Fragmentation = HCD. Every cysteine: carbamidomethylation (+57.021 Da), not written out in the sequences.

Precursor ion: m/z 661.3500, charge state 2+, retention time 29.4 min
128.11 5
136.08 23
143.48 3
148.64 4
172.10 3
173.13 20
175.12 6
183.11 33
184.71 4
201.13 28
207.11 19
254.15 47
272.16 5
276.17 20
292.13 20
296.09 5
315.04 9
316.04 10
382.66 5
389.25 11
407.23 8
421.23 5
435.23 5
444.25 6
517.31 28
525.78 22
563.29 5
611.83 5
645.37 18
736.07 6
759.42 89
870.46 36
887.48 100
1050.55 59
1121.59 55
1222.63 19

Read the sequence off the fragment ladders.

Precursor record: m/z 661.3500 | charge 2+ | neutral mass 1320.685 Da.

We read the y series from the C-terminus, starting from water plus a proton (19.018):
y1 175.12: +156.10 = R
y2 276.17: +101.05 = T
y3 389.25: +113.08 = L/I
y4 517.31: +128.06 = Q
y5 645.37: +128.06 = Q
y6 759.42: +114.05 = N
y7 887.48: +128.06 = Q
y8 1050.55: +163.07 = Y
y9 1121.59: +71.04 = A
y10 1222.63: +101.04 = T
From the last y ion up to MH+: 99.06 = V

Reading from the N-terminal end, the b series starts at a proton (1.007):
b2 201.13: +200.12 = maybe L/I + S, or T + V; order not shown
b3 272.16: +71.03 = A
b5 563.29: +291.13 = maybe Q + Y; order not shown

The sequence assigned to this spectrum is VTAYQNQQITR, and its computed mass is 1320.679 Da. Telling L from I takes more than these masses.

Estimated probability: 0.99
Peaks accounted for:
136.08	imm(Y)
173.13	a2
175.12	y1
183.11	b2-18
201.13	b2
254.15	b3-18
272.16	b3
276.17	y2
292.13	YQ internal
389.25	y3
435.23	y7-18^2+
444.25	y7^2+
517.31	y4
525.78	y8^2+
563.29	b5
645.37	y5
759.42	y6
870.46	y7-17
887.48	y7
1050.55	y8
1121.59	y9
1222.63	y10